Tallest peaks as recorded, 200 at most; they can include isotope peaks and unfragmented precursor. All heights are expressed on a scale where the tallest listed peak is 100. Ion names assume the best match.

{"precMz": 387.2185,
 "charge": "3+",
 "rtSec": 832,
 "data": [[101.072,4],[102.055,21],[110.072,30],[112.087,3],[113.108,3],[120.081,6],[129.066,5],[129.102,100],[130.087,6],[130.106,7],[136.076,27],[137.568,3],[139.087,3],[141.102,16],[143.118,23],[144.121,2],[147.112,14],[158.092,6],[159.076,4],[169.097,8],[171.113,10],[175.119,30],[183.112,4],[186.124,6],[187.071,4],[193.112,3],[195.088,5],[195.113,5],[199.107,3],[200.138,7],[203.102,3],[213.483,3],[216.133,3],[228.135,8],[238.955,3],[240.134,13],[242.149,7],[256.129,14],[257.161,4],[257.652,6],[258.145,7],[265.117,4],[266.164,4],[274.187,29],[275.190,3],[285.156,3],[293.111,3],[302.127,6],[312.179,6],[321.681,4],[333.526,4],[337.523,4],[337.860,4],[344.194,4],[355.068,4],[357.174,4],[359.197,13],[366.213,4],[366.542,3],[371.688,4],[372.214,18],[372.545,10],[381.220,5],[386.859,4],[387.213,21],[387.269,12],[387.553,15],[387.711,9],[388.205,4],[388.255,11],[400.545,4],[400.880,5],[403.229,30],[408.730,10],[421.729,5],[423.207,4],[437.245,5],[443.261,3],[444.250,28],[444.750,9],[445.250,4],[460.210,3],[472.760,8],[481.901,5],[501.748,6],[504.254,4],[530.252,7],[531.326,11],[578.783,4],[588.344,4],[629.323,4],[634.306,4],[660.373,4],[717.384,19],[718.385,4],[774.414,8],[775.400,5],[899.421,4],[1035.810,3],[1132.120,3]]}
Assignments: y1 (175.119), y2 (274.187), y3 (403.229), y4 (531.326), y4^2 (266.164), y5 (660.373), y6 (717.384), y6^2 (359.197), y7^2 (408.730), y8^2 (444.250), b3 (344.194), b4 (443.261), b6 (629.323), y1-NH3 (158.092), y2-NH3 (257.161), y3-H2O^2 (193.112), y4-NH3^2 (257.652), y5-H2O^2 (321.681), b2-NH3 (256.129), prec-H2O^3 (381.220), int. AVG (228.135), int. AVGE (357.174), Imm-E (102.055), Imm-R-NH3 (112.087), y2 M+1 (275.190), y8^2 M+1 (444.750), y8^2 M+2 (445.250), y6 M+1 (718.385)
Sequence: SK[+57.0215]AVGEKEVR, probability 35%; else [+57.0215]-SKAVGEKEVR, probability 35%
The doubt is over which residue is modified.
Neutral mass: 1158.634 Da

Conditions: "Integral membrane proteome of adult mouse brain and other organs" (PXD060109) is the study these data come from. Taxonomy: Mus musculus. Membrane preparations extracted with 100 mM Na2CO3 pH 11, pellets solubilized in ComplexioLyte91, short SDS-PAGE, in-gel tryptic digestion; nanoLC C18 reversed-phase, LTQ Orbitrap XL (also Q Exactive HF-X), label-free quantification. Enzymatic digestion was performed using trypsin.